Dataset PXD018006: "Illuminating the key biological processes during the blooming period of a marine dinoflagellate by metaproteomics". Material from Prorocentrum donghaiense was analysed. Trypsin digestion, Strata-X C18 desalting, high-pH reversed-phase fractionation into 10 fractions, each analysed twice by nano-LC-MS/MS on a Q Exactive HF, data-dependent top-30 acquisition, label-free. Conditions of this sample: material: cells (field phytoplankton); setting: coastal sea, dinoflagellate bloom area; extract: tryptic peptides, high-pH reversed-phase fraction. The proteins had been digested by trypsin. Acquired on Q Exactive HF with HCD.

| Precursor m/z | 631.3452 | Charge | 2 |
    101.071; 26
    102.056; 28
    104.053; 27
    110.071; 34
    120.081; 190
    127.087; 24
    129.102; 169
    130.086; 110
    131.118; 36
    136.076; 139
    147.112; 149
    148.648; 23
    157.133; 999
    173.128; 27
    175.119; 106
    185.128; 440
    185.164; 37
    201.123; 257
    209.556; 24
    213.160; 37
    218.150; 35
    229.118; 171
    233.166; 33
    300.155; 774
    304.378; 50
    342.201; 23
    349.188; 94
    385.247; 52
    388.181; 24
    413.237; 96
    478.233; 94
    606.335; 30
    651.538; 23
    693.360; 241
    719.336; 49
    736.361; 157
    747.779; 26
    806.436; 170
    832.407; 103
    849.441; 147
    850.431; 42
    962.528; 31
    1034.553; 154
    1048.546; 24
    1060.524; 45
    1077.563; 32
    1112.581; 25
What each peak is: y1 (147.112) | y2 (218.150) | y3 (349.188) | y4 (478.233) | y6 (736.361) | y7 (849.441) | y8 (962.528) | y9 (1077.563) | b2 (185.128) | b3 (300.155) | b4 (413.237) | y1-H2O (129.102) | y1-NH3 (130.086) | y2-NH3 (201.123) | y6-NH3 (719.336) | y7-NH3 (832.407) | y9-NH3 (1060.524) | a2 (157.133) | a4 (385.247) | internal ID (229.118) | internal IDL (342.201) | internal SK[Carbamyl]E (388.181) | Imm-E (102.056) | Imm-M (104.053)
Rank 1: AIDLISK[Carbamyl]EMAK - probable
Modified residues: carbamylation on K7
Calculated monoisotopic mass: 1260.6748 Da
Intensity explained: 73%
Backbone bonds with an ion: 8 of 10